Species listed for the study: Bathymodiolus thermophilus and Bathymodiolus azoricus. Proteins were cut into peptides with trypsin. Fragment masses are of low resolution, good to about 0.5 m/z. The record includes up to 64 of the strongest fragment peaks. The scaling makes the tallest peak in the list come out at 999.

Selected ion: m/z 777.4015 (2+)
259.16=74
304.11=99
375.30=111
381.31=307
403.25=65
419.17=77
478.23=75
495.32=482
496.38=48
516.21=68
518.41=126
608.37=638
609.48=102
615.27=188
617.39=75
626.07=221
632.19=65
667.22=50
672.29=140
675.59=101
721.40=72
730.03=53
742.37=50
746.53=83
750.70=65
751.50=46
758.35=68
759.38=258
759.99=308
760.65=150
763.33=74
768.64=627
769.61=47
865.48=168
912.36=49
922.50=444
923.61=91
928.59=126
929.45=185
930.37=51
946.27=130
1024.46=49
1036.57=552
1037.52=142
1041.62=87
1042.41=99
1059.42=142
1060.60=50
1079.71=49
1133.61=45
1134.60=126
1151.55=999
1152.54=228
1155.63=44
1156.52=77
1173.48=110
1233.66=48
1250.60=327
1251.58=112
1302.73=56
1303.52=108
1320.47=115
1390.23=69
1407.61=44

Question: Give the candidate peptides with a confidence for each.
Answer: FGVVDNGSGILNFSK [99%]

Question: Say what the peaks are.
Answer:
1151.55  y11
608.37  y5
768.64  p-H2O++
1036.57  y10
495.32  y4
922.50  y9
1250.60  y12
381.31  y3
759.38  b8-NH3
1152.54  y11 M+1
626.07  y12++
615.27  b6-NH3
929.45  b10-NH3
865.48  y8
1037.52  y10 M+1
1059.42  b11
672.29  b7-NH3
1134.60  y11-NH3
928.59  b10-H2O
518.41  b5
1251.58  y12 M+1
375.30  a4
1173.48  b12
609.48  y5 M+1
675.59  y13++
304.11  b3
923.61  y9 M+1
1041.62  b11-H2O
1156.52  b12-NH3
478.23  y4-NH3
721.40  y6
758.35  b8-H2O
632.19  b6
403.25  b4
1302.73  b13-H2O
930.37  b10-NH3 M+1
1060.60  b11 M+1
496.38  y4 M+1
1233.66  y12-NH3
1133.61  y11-H2O
1155.63  b12-H2O
1407.61  b14